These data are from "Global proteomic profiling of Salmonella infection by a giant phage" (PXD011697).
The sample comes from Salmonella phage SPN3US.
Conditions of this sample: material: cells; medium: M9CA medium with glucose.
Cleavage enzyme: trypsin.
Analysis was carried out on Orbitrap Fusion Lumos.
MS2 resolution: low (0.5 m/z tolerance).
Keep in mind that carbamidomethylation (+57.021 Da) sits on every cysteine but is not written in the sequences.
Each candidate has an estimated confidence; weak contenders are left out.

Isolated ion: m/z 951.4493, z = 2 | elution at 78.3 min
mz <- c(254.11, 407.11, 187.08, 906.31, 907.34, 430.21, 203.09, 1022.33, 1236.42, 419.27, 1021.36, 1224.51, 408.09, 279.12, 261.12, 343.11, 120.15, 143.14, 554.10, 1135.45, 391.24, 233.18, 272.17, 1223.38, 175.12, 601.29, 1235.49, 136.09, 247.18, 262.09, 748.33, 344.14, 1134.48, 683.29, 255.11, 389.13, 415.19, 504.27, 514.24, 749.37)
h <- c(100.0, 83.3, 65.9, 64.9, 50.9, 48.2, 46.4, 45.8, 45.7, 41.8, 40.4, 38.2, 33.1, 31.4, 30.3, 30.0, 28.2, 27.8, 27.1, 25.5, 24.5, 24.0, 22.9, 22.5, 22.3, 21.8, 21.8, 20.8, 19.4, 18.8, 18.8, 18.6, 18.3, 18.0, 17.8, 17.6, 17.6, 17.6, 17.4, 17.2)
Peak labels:
| m/z | ion |
|---|---|
| 175.12 | y1 +R |
| 430.21 | y4 +PAS |
| 601.29 | y6 +GN |
| 748.33 | y7 +F |
| 906.31 | y9 +GT |
| 1021.36 | y10 +D |
| 1134.48 | y11 +L |
| 1235.49 | y12 +T |
| 279.12 | b2 +M[Oxidation]M |
| 407.11 | b3 +Q |
| 554.10 | b4 +F |
| 261.12 | b2-18 |
| 389.13 | b3-18 |
Shortlist:
* M[Oxidation]MQFLTLDGTFGNPASR | 0.60
* MM[Oxidation]QFLTLDGTFGNPASR | 0.40
Same sequence; the site is what is uncertain.
Precursor neutral mass: 1900.884 Da